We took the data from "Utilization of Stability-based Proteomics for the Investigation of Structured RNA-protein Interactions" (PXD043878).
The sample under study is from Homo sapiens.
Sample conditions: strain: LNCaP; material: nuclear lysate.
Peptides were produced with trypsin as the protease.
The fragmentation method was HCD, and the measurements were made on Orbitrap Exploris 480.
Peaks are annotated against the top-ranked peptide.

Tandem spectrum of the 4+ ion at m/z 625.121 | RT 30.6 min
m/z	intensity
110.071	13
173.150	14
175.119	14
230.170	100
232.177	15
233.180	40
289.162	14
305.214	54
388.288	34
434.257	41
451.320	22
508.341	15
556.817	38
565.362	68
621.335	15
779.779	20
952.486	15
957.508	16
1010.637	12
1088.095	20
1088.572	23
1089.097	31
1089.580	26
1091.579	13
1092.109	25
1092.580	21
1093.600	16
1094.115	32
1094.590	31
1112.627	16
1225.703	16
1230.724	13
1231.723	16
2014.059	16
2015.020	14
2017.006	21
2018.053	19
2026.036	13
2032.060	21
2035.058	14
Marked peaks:
451.32,y1 +K[+304.2071]
508.34,y2 +G
565.36,y3 +G
434.26,b1 +[+304.2071]-E
1112.63,b4 +MK[+304.2071]D
556.82,b4++
305.21,intact tag
Assignment: [+304.2071]-EMK[+304.2071]DYGPAK[+304.2071]GGK[+304.2071]
Assignment confidence: 90%
Also possible: nothing close
Modified residues: a TMTpro tag on the N-terminus, a TMTpro tag on K3, a TMTpro tag on K9 and a TMTpro tag on K12
Chemical formula: C87[13C]28H189N19[15N]8O30S
Monoisotopic mass: 2496.4517 Da
Share of listed intensity explained: 26%
Cleavages seen: 5 of 11
Measured neutral mass: 2496.455 Da
Residues whose order the peaks leave open: M2-D4, Y5-K9